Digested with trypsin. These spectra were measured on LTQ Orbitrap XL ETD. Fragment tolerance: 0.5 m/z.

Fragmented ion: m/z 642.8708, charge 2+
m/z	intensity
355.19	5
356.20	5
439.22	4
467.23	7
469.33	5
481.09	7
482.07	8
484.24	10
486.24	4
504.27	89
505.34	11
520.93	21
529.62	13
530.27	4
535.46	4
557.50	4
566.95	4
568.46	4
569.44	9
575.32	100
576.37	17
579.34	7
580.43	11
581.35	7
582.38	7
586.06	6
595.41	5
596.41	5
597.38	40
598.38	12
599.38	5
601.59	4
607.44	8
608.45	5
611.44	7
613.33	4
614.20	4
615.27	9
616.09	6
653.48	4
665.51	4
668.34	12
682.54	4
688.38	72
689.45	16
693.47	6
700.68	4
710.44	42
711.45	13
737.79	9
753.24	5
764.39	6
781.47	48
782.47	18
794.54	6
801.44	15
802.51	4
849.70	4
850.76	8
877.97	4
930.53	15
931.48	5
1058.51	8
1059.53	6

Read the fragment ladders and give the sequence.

Precursor record: m/z 642.8708 | charge 2+ | neutral mass 1283.727 Da.

y series, read from the C-terminus, starting from water plus a proton (19.018):
y? 504.27: +485.25 = residues left unassigned
y? 575.32: +71.05 = A
y? 688.38: +113.06 = L/I
y? 801.44: +113.06 = L/I
y? 930.53: +129.09 = E
y? 1058.51: +127.98 = K/Q
MH+ exceeds the last y ion by 226.22, corresponding to possibly E + P, or L/I + L/I

b series, read from the N-terminus, starting from a proton (1.007):
b? 355.19: +354.18 = residues left unassigned
b? 484.24: +129.05 = E
b? 597.38: +113.14 = L/I
b? 710.44: +113.06 = L/I
b? 781.47: +71.03 = A
From the final b ion to the full peptide (MH+, water subtracted): 485.25 = residues left unassigned

Partial sequence: <gap 226.22>(K/Q)ELLA<gap 485.25>. Any L could be I.

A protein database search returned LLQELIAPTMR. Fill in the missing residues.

LL accounts for the 226.22 gap (calc. 226.168).
PTMR accounts for the 485.25 gap (calc. 485.242).
Whole peptide: calculated 1283.727 Da, measured 1283.727.

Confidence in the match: very likely
Competing matches: ILQELIAPTMR: long shot
Interpreted peaks (first sequence): 355.19 is b3; 467.23 is b4-NH3; 484.24 is b4; 486.24 is y4-H2O; 504.27 is y4; 505.34 is y4 13C; 520.93 is y9-H2O^2; 575.32 is y5; 576.37 is y5 13C; 579.34 is b5-H2O; 580.43 is b5-NH3; 597.38 is b5; 598.38 is b5 13C; 688.38 is y6; 689.45 is y6 13C; 693.47 is b6-NH3; 710.44 is b6; 711.45 is b6 13C; 764.39 is b7-NH3; 781.47 is b7; 782.47 is b7 13C; 801.44 is y7; 802.51 is y7 13C; 930.53 is y8; 931.48 is y8 13C; 1058.51 is y9; 1059.53 is y9 13C